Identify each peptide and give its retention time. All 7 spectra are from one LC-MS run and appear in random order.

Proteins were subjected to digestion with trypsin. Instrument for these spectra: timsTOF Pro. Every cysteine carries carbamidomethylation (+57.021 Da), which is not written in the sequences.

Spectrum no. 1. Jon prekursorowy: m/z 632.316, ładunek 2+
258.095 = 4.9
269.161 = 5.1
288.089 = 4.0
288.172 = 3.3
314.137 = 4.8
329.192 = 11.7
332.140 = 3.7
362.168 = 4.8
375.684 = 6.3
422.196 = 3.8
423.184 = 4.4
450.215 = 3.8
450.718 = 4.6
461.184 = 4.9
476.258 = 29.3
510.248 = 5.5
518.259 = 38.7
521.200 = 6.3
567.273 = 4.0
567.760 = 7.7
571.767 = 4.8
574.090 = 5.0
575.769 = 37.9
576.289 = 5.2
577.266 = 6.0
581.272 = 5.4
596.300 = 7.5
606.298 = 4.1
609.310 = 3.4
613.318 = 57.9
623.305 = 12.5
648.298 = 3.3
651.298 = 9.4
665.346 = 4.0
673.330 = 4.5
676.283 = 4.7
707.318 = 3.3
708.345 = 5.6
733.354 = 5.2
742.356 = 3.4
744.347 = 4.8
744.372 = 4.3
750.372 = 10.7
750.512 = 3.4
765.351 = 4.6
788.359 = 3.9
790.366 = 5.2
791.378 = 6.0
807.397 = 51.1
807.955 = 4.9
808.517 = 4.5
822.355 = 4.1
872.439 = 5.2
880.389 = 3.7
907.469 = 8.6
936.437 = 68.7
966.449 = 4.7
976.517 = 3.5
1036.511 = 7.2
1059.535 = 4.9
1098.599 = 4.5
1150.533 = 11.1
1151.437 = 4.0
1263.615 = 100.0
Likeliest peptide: IDVEGHHFGPR
Confidence: confident
Fragment ions: 329.192 -> y3, 461.184 -> internal EGHH, 476.258 -> y4, 518.259 -> y9(2+), 575.769 -> y10(2+), 613.318 -> y5, 623.305 -> parent-H2O(2+), 651.298 -> b6, 733.354 -> y6-NH3, 750.372 -> y6, 788.359 -> b7, 790.366 -> y7-NH3, 807.397 -> y7, 936.437 -> y8, 1150.533 -> y10, 1263.615 -> parent
Retention time: 31.2 min

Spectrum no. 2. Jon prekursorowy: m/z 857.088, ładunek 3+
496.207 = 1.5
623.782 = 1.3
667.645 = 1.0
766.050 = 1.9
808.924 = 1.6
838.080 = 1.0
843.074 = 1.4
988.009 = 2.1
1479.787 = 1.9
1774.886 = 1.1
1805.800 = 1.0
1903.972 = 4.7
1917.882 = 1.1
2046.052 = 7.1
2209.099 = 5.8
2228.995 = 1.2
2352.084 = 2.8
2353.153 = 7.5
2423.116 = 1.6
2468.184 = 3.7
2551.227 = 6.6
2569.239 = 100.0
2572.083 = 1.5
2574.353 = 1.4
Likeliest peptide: TDGSYAAWTHRPSSTWLTAYVAK
Confidence: confident
Fragment ions: 623.782 -> b11(2+), 766.050 -> y20(3+), 808.924 -> y14(2+), 988.009 -> y17(2+), 1479.787 -> y13, 1903.972 -> y16, 1917.882 -> b17, 2046.052 -> y18, 2209.099 -> y19, 2352.084 -> b21, 2353.153 -> y21, 2423.116 -> b22, 2468.184 -> y22, 2569.239 -> parent
Retention time: 68.6 min

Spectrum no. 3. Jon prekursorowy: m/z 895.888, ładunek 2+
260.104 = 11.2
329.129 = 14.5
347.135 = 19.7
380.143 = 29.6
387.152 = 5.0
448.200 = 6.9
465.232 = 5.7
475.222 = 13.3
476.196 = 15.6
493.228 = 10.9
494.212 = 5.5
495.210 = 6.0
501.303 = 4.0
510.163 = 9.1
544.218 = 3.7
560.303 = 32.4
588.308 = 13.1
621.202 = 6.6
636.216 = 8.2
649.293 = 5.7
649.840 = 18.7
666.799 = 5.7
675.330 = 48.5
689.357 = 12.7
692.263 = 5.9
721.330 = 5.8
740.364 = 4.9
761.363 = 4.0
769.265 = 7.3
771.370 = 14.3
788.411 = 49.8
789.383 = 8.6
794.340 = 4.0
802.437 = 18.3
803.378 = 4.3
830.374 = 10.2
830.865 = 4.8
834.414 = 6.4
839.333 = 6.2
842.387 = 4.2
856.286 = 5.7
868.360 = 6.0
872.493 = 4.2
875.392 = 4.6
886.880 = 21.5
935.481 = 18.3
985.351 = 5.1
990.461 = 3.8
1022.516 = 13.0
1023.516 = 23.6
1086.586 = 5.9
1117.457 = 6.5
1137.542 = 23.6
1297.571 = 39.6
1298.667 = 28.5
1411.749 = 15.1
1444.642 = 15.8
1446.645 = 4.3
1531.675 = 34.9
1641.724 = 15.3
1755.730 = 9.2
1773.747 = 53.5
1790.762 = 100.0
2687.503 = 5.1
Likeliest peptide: MQSFCDSFLDGDLQK
Confidence: confident
Fragment ions: 260.104 -> b2, 329.129 -> b3-H2O, 347.135 -> b3, 476.196 -> b4-H2O, 494.212 -> b4, 510.163 -> internal SFCD, 560.303 -> y5, 649.293 -> y11(2+), 675.330 -> y6, 769.265 -> b6, 788.411 -> y7, 830.374 -> y14(2+), 856.286 -> b7, 886.880 -> parent-H2O(2+), 935.481 -> y8, 985.351 -> b8-H2O, 1022.516 -> y9, 1137.542 -> y10, 1297.571 -> y11, 1444.642 -> y12, 1531.675 -> y13, 1641.724 -> y14-H2O, 1790.762 -> parent
Retention time: 70.7 min

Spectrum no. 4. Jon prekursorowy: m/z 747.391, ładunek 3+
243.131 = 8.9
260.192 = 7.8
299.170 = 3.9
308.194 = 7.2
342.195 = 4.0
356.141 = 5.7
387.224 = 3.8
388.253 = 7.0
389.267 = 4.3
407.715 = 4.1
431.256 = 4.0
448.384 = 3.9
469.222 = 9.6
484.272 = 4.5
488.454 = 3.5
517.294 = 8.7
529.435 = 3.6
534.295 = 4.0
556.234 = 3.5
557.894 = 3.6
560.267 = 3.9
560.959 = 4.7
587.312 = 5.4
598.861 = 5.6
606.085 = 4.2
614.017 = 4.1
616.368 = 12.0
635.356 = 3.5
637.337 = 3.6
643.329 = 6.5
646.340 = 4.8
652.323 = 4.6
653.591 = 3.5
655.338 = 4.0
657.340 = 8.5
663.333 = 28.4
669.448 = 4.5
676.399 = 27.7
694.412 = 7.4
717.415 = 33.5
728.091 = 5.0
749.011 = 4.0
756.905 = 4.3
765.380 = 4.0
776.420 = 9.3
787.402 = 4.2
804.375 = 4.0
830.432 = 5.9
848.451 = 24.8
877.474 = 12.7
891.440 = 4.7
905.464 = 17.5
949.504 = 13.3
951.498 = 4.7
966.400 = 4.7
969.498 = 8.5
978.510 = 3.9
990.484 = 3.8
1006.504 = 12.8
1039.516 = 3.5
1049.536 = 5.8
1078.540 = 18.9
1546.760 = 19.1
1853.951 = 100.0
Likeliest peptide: ATITPPLPEEIETMTVEQLK
Confidence: confident
Fragment ions: 243.131 -> internal EI, 260.192 -> y2, 308.194 -> internal PPL, 356.141 -> internal PEE, 387.224 -> b4, 388.253 -> y3, 484.272 -> b5, 517.294 -> y4, 587.312 -> y10-H2O(2+), 616.368 -> y5, 652.323 -> y11-NH3(2+), 663.333 -> internal PPLPEE, 676.399 -> b7-H2O, 694.412 -> b7, 717.415 -> y6, 765.380 -> y13-NH3(2+), 830.432 -> y14(2+), 848.451 -> y7, 949.504 -> y8, 969.498 -> y17-NH3(2+), 1049.536 -> b10, 1078.540 -> y9, 1546.760 -> y13, 1853.951 -> y16
Retention time: 90.3 min

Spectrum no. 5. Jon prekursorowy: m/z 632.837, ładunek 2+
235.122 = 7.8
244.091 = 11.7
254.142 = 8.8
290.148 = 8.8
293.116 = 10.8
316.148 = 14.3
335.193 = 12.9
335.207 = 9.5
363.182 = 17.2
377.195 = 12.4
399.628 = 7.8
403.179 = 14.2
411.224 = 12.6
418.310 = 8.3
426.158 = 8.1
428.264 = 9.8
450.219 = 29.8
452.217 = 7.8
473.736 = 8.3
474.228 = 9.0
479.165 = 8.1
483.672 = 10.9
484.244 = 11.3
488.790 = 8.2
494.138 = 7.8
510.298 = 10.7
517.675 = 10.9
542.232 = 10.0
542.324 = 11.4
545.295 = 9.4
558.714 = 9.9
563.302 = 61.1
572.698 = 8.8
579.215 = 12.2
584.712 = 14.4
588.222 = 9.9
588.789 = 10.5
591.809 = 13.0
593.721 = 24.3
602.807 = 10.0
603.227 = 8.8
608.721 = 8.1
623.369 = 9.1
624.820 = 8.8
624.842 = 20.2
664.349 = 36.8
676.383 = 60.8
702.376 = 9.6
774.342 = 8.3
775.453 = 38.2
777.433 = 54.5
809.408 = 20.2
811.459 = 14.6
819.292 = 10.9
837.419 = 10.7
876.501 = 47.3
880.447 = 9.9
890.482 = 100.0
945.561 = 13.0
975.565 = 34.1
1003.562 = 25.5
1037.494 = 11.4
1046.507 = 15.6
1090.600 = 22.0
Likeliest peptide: SSSLDVLLSSEK
Confidence: confident
Fragment ions: 244.091 -> b3-H2O, 316.148 -> internal SLD, 363.182 -> y3, 403.179 -> internal SSLD, 450.219 -> y4, 545.295 -> y5-H2O, 563.302 -> y5, 676.383 -> y6, 702.376 -> b7, 775.453 -> y7, 890.482 -> y8, 1003.562 -> y9, 1090.600 -> y10
Retention time: 59.1 min

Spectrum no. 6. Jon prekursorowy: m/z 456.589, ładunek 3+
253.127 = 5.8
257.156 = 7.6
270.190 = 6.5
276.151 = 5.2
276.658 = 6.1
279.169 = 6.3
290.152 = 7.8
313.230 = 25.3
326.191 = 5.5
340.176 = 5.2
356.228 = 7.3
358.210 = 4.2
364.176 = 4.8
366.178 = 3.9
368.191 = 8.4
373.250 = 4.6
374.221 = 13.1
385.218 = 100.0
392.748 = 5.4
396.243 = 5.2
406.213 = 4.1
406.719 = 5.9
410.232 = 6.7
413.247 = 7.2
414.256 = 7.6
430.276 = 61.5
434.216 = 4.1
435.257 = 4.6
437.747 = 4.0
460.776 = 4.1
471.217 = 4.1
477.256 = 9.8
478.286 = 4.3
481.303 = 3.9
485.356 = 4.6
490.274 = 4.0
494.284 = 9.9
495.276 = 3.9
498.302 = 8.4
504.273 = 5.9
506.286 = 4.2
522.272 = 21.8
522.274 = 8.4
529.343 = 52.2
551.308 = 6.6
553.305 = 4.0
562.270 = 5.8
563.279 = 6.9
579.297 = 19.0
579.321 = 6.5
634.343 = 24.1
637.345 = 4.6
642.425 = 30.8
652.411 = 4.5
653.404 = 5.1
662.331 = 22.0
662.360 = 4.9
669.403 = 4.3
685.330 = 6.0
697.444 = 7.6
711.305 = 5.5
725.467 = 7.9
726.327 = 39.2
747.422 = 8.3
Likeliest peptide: RLDHGM[Oxidation]IVGVVR
Confidence: confident
Fragment ions: 253.127 -> b4-NH3(2+), 257.156 -> y2-NH3, 270.190 -> b2, 290.152 -> b5(2+), 356.228 -> y3-NH3, 366.178 -> internal LDH, 368.191 -> b3-NH3, 373.250 -> y3, 385.218 -> b3, 413.247 -> y4-NH3, 430.276 -> y4, 435.257 -> parent-CH4SO(3+), 494.284 -> a4, 522.274 -> b4, 529.343 -> y5, 562.270 -> b5-NH3, 579.297 -> b5, 642.425 -> y6, 662.331 -> b6-CH4SO, 725.467 -> y7-CH4SO, 726.327 -> b6
Retention time: 22.5 min

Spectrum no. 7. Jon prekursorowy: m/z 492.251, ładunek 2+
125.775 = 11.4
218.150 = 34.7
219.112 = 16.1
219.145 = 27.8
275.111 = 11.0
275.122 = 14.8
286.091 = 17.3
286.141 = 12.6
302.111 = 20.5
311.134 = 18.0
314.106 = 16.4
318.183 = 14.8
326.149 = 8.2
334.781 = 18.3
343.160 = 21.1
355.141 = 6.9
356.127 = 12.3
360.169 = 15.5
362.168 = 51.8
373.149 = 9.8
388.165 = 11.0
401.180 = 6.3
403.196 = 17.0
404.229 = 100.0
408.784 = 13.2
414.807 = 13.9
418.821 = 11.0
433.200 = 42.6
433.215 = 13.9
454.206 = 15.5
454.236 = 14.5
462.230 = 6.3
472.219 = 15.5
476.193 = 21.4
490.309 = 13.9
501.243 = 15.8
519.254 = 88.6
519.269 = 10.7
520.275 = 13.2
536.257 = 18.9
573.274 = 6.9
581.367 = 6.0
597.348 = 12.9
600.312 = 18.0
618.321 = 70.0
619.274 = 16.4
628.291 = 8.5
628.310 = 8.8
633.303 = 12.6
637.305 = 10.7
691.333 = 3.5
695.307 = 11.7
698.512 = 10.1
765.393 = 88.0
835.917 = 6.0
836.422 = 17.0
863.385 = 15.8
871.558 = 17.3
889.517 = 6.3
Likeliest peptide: FAFVDWAK
Confidence: confident
Fragment ions: 218.150 -> y2, 219.112 -> b2, 362.168 -> internal FVD, 373.149 -> internal DWA, 401.180 -> internal VDW, 404.229 -> y3, 472.219 -> internal VDWA, 501.243 -> y4-H2O, 519.254 -> y4, 600.312 -> y5-H2O, 618.321 -> y5, 765.393 -> y6, 836.422 -> y7
Retention time: 68.3 min